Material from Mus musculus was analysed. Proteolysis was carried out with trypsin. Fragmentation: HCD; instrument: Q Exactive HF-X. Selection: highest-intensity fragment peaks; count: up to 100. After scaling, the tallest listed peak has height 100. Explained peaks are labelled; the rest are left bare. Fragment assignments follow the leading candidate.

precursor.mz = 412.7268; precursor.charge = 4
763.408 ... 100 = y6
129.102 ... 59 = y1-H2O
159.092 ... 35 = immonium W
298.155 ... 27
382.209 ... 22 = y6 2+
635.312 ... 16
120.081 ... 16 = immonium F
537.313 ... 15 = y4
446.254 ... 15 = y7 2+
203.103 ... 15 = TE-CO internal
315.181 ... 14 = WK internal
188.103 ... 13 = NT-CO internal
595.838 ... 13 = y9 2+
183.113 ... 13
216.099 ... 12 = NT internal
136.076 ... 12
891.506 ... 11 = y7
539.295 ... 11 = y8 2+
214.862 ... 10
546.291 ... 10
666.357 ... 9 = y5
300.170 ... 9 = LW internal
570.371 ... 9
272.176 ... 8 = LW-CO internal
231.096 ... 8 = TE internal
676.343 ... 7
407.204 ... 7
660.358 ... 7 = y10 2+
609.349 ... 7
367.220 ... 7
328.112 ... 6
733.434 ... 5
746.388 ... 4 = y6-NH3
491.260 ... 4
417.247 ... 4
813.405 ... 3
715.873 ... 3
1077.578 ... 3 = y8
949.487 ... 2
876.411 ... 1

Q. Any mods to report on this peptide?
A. Nope.

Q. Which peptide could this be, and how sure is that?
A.
1. LNTELWKPESFRK (confidence 99%)

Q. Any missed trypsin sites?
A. 1 missed, following R12.

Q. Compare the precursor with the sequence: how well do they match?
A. Taking 412.7268 as the calculated m/z, the error equals 0.0 ppm.

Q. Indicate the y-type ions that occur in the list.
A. y4, y5, y6, y7, y8, y9 and y10.

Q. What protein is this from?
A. Lysine-specific demethylase 3A (Kdm3a, Q6PCM1), residues 985 to 997.